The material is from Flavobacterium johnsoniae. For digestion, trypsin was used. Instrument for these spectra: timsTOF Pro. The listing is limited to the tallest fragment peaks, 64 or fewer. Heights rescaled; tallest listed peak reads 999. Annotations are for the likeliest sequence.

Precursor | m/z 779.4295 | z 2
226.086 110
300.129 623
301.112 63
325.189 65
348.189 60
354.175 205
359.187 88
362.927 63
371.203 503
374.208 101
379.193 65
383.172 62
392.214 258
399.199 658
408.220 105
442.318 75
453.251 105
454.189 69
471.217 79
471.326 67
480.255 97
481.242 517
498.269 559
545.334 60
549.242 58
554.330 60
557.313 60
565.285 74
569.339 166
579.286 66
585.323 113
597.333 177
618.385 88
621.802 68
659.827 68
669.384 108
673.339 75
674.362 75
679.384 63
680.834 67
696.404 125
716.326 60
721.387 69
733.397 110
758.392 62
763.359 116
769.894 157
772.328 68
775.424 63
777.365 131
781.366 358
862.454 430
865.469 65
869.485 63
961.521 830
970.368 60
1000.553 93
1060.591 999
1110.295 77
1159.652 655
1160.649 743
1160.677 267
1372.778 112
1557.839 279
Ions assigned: 392.214 y4, 618.385 y6 +LI, 733.397 y7 +D, 862.454 y8 +E, 961.521 y9 +V, 1060.591 y10 +V, 1159.652 y11 +V, 1372.778 y13 +NV, 300.129 b3 +GQN, 399.199 b4 +V, 498.269 b5 +V, 597.333 b6 +V, 696.404 b7 +V, 374.208 y4-H2O, 480.255 b5-H2O, 481.242 b5-NH3, 679.384 b7-NH3, 371.203 a4, 569.339 a6, 1160.649 y11 iso1
Top hit: GQNVVVVEDLISTGK
Chance of being right: 99%
Alternative assignments: n/a
Modified residues: none | Chemical formula: C67H116N18O24 | Precursor mass error: +2.2 ppm | Share of listed intensity explained: 65% | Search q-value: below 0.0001 | Protein: Orotate phosphoribosyltransferase (pyrE, A0A1J7C7F1) | Location: 119-133 | Observed mass: 1556.844 Da